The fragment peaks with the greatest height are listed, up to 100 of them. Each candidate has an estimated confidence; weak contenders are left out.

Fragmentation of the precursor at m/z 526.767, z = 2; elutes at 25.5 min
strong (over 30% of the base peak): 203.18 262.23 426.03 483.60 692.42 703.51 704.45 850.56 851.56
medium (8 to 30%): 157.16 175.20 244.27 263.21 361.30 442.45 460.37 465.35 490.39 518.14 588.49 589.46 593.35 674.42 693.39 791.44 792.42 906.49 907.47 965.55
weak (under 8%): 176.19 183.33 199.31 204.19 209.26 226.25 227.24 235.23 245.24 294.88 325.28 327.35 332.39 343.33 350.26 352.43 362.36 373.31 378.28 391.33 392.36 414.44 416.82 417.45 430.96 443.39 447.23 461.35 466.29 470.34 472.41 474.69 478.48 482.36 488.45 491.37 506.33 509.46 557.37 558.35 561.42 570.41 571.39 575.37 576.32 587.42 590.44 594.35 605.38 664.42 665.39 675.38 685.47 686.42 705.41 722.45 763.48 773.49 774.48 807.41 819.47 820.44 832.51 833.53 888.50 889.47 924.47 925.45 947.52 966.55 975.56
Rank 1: SDFDKVVDK
Probability correct: 0.99
Monoisotopic mass: 1051.5186 Da
Bonds covered: 8 of 8
Residues the ladder does not order: none
Marked peaks: y7^2+ 426.03, y7 850.56, y6 703.51, y8^2+ 483.60, y2 262.23, y7 M+1 851.56, b2 203.18, b6 692.42, y5 588.49, parent-H2O^2+ 518.14, y4 460.37, y3 361.30, a2 175.20, b8 906.49, b7 791.44, b6 M+1 693.39, b4 465.35, b6-H2O 674.42, y2-H2O 244.27, b8 M+1 907.47, y4-H2O 442.45, b5 593.35, b7 M+1 792.42, y8 965.55, b3 350.26, b5-H2O 575.37, y4 M+1 461.35, y7-H2O 832.51, y8 M+1 966.55, y6-H2O 685.47, a6 664.42, y3 M+1 362.36, b5 M+1 594.35, y5-H2O 570.41, b8-H2O 888.50, b7-H2O 773.49, a7 763.48, b4-H2O 447.23, b4 M+1 466.29

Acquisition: Sample conditions: organism: enrichment culture (Acetobacterium wieringae and Comamonas sp.); material: cells; medium: H2/bicarbonate minimal medium; treatment: isoprene; time: 10 days. The peptides result from digestion with trypsin. Instrument and fragmentation method: Orbitrap Fusion Lumos, HCD. MS2 resolution: low (0.5 m/z tolerance).